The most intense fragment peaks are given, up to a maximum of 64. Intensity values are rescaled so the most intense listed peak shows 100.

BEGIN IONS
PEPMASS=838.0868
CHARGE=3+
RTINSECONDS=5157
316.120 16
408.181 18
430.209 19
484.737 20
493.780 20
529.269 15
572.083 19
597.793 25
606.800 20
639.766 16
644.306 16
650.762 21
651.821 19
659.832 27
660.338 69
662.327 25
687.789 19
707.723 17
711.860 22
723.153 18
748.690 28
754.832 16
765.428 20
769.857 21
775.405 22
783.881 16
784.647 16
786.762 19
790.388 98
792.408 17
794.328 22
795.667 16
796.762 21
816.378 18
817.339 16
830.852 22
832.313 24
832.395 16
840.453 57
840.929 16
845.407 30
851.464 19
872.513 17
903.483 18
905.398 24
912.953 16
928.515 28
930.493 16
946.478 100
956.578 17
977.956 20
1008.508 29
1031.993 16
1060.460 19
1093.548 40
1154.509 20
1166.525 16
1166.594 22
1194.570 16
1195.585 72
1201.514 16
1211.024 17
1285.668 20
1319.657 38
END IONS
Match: TNHLVTVEGGWPQFGVGAEIC[+71.0371]AR
ID confidence: 90%
Runners-up: none
Molecular formula: C111H170N32O33S
Calculated mass: 2511.2329 Da
Error: +2.3 ppm
Intensity explained: 30%
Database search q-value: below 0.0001
Source protein: Pyruvate dehydrogenase E1 component subunit beta, mitochondrial (PDHB, P11177)
Neutral mass: 2511.239 Da
Order not shown by the fragments: T1-V7, E8-G10, P12-Q13, G15-V16, G17-A18, E19-R23
What each peak is:
430.209  internal-PQFG
597.793  b11(2+)
644.306  y5-18
659.832  y12(2+)
662.327  y5
765.428  b7
783.881  b14(2+)
790.388  y7
832.395  precursor-17(3+)
946.478  y9
1008.508  b10
1093.548  y10
1166.594  a11
1194.570  b11

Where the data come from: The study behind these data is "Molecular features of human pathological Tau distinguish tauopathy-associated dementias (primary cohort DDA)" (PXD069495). Taxon: Homo sapiens. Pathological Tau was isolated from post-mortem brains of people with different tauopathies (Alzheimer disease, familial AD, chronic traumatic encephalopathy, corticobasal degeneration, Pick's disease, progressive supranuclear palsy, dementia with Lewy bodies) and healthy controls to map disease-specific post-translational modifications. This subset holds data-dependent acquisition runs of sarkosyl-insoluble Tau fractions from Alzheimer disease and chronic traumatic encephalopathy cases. Conditions of this sample: material: cerebral cortex; clinical group: chronic traumatic encephalopathy; extract: sarkosyl-insoluble fraction. The proteins were cleaved with trypsin. Spectra were acquired on timsTOF Pro.